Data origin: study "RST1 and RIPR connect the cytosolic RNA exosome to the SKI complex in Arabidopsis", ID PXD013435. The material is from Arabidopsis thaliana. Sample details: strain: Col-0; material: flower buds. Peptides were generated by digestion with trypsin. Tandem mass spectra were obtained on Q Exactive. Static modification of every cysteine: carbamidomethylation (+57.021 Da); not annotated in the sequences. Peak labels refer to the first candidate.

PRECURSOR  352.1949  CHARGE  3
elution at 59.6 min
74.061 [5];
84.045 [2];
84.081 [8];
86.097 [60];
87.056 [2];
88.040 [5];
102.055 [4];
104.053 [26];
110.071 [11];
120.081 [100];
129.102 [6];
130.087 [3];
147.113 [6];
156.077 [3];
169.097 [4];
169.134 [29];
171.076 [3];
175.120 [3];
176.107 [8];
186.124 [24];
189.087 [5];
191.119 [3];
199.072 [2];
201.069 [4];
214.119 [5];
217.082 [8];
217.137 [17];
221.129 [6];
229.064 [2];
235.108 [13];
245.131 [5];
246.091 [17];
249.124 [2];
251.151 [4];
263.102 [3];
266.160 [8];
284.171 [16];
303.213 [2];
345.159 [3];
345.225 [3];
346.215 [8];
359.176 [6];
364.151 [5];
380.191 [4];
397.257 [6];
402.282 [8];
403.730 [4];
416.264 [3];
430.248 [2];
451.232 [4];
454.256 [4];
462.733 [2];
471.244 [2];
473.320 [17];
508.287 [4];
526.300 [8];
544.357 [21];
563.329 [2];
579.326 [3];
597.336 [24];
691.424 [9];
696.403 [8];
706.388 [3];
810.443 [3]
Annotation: 147.11 y1 +K, 74.06 y1++, 284.17 y2 +H, 397.26 y3 +I, 526.30 y4 +E, 597.34 y5 +A, 696.40 y6 +V, 810.44 y7 +N, 471.24 y8++ +M, 245.13 b2 +LM, 359.18 b3 +N, 129.10 y1-H2O, 130.09 y1-NH3, 266.16 y2-H2O, 508.29 y4-H2O, 579.33 y5-H2O, 462.73 y8-NH3++, 217.14 a2, 345.16 int MNV, 380.19 int EIH, 451.23 int AEIH, 84.05 imm E-H2O, 84.08 imm K-NH3, 86.10 imm L/I, 87.06 imm N, 102.06 imm E, 104.05 imm M, 110.07 imm H
Assignment: LMNVAEIHK, 99%
Modifications: none | Elemental formula: C46H79N13O13S | Monoisotopic mass: 1053.5641 Da | Explained intensity: 43% | Bonds covered: 8 of 8 | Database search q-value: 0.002 | Observed mass: 1053.563 Da
Probably co-isolated: FTDFAAVRK [z=3] - 249.12 b2, 303.21 y2, 364.15 b3, 402.28 y3, 473.32 y4, 544.36 y5, 691.42 y6